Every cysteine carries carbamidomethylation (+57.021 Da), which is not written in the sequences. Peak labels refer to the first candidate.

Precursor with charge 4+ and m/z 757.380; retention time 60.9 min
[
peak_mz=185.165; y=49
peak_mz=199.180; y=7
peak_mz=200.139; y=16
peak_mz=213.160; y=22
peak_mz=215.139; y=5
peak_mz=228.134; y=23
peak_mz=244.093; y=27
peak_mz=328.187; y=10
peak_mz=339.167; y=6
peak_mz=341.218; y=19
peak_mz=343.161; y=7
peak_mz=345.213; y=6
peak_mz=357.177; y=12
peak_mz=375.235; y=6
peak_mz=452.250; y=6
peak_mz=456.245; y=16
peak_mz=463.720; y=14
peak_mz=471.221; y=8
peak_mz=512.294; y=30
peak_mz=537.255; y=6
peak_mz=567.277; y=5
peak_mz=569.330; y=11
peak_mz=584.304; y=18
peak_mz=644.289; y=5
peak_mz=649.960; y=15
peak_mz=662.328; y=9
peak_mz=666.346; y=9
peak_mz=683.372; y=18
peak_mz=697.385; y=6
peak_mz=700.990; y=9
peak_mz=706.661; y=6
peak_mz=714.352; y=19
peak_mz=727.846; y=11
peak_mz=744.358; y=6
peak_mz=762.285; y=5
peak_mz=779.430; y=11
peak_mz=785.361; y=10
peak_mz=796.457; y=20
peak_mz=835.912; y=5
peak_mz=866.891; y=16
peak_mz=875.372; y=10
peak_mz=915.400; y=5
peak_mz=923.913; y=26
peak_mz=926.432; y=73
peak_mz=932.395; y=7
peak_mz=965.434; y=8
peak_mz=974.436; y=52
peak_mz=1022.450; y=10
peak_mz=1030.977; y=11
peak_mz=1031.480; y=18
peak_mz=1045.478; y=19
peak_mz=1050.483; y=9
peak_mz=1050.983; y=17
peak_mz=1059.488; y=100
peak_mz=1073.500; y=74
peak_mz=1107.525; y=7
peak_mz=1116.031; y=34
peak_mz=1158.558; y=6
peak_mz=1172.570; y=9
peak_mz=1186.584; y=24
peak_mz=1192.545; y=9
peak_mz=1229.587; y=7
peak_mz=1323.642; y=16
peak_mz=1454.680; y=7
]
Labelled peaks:
* 185.165 = a2
* 200.139 = int LN-CO
* 213.160 = b2
* 215.139 = int LT
* 228.134 = int LN
* 244.093 = int DQ
* 328.187 = b3
* 341.218 = int LNL
* 343.161 = int VDQ
* 357.177 = int DQL
* 375.235 = y3
* 456.245 = b4
* 463.720 = y8++
* 471.221 = int DQLN
* 512.294 = y4
* 537.255 = y9++
* 569.330 = b5
* 649.960 = y16+++
* 662.328 = y11++
* 666.346 = b6-NH3
* 683.372 = b6
* 706.661 = y18+++
* 714.352 = y6
* 727.846 = y12++
* 744.358 = y19+++
* 779.430 = b7-NH3
* 785.361 = y13++
* 796.457 = b7
* 866.891 = y14++
* 915.400 = y15-NH3++
* 923.913 = y15++
* 926.432 = y8
* 965.434 = y16-H2O++
* 974.436 = y16++
* 1030.977 = y17++
* 1031.480 = y17++ isotope
* 1050.483 = y18-H2O++
* 1050.983 = y18-NH3++
* 1059.488 = y18++
* 1073.500 = y9
* 1107.525 = y19-NH3++
* 1116.031 = y19++
* 1172.570 = y20++
* 1186.584 = y10
* 1229.587 = y21++
* 1323.642 = y11
* 1454.680 = y12
Ranked matches: {"LVDQLNLLGLTNYDMHIFPDSDHSIR": "99%"}
Modifications: none
Chemical formula: C134H208N36O42S
Theoretical neutral mass: 3025.4968 Da
Intensity explained: 87%
Backbone bonds with an ion: 20 of 25
From protein: Dipeptidyl aminopeptidase A (STE13, P33894)
Location: 874-899
Species: Saccharomyces cerevisiae
Residues whose order the peaks leave open: L1-V2, P19-D20, S21-D22, S24-R26

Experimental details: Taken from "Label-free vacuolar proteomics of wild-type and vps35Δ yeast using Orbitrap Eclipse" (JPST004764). The material is from Saccharomyces cerevisiae. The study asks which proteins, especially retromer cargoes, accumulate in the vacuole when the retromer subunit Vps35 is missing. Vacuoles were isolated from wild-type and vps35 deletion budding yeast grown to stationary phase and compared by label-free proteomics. Vacuole isolation from stationary-phase cells; digestion with the Preomics iST kit; label-free DDA on an Orbitrap Eclipse with FAIMS (-45/-65 V); Proteome Discoverer search against UniProt yeast, 1% FDR. Experimental condition: strain: BY4741; material: isolated vacuoles; genotype: vps35 deletion; time: stationary phase. The protease used was trypsin. Instrument used: Orbitrap Eclipse. Fragmentation used: HCD.